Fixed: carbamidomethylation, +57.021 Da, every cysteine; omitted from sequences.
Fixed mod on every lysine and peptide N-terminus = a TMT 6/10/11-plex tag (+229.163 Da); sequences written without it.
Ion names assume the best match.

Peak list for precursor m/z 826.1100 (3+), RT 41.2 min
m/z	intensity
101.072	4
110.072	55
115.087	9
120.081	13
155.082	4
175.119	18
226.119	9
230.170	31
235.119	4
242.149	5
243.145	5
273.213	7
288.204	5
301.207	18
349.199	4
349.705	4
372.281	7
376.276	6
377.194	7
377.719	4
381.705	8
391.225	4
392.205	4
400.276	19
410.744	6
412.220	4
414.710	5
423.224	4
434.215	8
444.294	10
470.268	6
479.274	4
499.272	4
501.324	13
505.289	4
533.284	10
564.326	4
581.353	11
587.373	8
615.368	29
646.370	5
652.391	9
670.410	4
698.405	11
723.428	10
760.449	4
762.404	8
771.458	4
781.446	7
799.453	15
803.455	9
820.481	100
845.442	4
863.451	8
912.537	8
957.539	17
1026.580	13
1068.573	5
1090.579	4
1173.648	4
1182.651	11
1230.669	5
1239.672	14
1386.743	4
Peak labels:
101.072 immonium Q
110.072 immonium H
120.081 immonium F
155.082 internal-GP
175.119 y1
226.119 internal-PQ
230.170 cleaved tag
235.119 internal-HP
273.213 a1
288.204 y2
301.207 b1
372.281 a2
377.194 internal-HPAA
400.276 b2
410.744 y8 2+
434.215 internal-QHPA
444.294 y4
479.274 y9 2+
501.324 b3
533.284 internal-PAAHGV
564.326 y5-NH3
581.353 y5
587.373 a4
615.368 b4
652.391 y6
698.405 b5-CH4SO
723.428 y7
762.404 b5
799.453 b6-CH4SO
803.455 y8-NH3
820.481 y8
845.442 b6-H2O
863.451 b6
912.537 b7-CH4SO
957.539 y9
1026.580 b8-CH4SO
1068.573 y10-NH3
1090.579 b8
1173.648 b9-CH4SO
1182.651 y11
1230.669 b10-CH4SO
1239.672 y12
1386.743 y13
Potential peptides:
- AVTNM(+15.99)TLNFGPQHPAAHGVLR, probability 0.99
Cleavages seen: 17 of 20
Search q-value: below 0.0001
Organism: Mus musculus
Residues the ladder does not order: L7-N8, P11-Q12, G18-V19

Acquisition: Organism of origin: Mus musculus. The proteins had been digested by trypsin. Which instrument? Q Exactive HF.